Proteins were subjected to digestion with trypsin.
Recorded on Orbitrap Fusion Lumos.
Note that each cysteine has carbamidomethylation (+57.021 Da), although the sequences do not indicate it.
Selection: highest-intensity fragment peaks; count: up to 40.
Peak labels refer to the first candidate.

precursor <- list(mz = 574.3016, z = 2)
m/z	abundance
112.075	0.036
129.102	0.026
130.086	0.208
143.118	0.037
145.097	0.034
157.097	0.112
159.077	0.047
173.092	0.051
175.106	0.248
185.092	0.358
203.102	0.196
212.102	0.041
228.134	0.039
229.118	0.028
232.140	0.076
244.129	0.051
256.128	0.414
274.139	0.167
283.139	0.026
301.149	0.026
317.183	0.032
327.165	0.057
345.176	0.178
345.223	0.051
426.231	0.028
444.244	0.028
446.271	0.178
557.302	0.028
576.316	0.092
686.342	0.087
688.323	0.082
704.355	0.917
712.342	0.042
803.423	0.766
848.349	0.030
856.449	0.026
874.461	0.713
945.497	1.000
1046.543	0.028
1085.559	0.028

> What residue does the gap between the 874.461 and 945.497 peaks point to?
Observed 71.036, residue mass 71.037, matched to alanine (A).

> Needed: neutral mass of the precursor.
1146.589 Da, which is the difference m/z − 1.00728 multiplied by 2.

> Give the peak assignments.
y9+ at 945.497, y6+ at 704.355, y7+ at 803.423, y8+ at 874.461, b3-H2O+ at 256.128, b2-H2O+ at 185.092, a2+ at 175.106, b2+ at 203.102, y4+ at 446.271, b4+ at 345.176, b3+ at 274.139, y6-H2O+ at 686.342, y2+ at 232.140, b4-H2O+ at 327.165, internal-TA at 173.092, y3+ at 345.223, internal-TAA at 244.129, internal-TA-CO at 145.097, a4+ at 317.183, b5-H2O+ at 426.231, b5+ at 444.244, y5-H2O+ at 557.302, internal-VE at 229.118, y10+ at 1046.543, y8-H2O+ at 856.449

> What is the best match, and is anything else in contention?
TTAAVEETIGR, firm

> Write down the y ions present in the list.
y2, y3, y4, y6, y7, y8, y9 and y10.